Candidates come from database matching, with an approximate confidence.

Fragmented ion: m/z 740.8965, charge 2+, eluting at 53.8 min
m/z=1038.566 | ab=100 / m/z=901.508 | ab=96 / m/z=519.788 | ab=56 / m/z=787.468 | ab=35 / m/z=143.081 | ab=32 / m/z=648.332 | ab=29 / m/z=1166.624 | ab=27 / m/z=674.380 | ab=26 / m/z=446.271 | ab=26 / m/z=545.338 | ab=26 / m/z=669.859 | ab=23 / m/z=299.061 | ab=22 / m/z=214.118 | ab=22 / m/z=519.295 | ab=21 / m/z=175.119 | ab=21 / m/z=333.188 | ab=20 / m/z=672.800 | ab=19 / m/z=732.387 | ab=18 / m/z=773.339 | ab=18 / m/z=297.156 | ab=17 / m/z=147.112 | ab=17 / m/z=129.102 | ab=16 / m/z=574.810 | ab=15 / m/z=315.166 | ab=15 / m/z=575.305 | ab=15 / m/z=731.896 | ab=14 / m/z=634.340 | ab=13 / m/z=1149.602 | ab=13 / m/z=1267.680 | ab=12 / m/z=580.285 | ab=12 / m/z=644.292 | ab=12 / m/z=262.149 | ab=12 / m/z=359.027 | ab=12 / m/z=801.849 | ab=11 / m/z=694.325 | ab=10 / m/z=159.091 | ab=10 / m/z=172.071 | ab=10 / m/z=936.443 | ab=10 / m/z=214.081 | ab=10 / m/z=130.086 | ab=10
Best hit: no reliable match
Precursor neutral mass: 1479.778 Da

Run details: Protease used: trypsin. Tandem mass spectra were obtained on Q Exactive by means of HCD fragmentation.